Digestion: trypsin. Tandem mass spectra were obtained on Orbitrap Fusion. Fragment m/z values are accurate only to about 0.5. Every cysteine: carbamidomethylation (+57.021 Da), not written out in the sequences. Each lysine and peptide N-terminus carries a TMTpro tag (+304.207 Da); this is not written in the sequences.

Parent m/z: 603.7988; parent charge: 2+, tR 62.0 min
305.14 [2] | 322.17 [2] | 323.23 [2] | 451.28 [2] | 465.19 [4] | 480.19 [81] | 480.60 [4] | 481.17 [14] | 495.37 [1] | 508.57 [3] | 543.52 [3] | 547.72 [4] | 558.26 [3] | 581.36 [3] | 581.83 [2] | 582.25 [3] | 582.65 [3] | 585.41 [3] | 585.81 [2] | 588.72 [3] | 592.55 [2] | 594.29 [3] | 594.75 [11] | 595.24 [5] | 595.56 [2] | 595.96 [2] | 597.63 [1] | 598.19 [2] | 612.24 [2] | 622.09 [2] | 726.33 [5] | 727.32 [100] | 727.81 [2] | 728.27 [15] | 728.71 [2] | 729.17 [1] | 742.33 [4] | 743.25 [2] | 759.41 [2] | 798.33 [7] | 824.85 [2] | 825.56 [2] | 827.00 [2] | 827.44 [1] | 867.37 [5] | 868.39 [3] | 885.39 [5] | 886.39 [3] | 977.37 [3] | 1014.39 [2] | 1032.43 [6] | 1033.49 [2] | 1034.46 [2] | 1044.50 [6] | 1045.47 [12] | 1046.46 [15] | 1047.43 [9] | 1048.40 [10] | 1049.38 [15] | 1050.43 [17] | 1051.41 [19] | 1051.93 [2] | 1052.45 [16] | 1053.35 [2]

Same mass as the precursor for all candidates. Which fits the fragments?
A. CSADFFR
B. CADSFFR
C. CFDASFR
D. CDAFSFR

C. Matches (b and y ions) = 5 for A, 5 for B, 10 for C and 6 for D.

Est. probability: 0.99
Ions assigned:
m/z 305.14: y2-NH3
m/z 322.17: y2
m/z 465.19: b1
m/z 480.19: y4
m/z 594.29: b2-H2O
m/z 594.75: parent-H2O++
m/z 727.32: b3
m/z 742.33: y6
m/z 743.25: y6 13C
m/z 798.33: b4
m/z 867.37: b5-H2O
m/z 868.39: b5-H2O 13C
m/z 885.39: b5
m/z 886.39: b5 13C
m/z 1014.39: b6-H2O
m/z 1032.43: b6
m/z 1033.49: b6 13C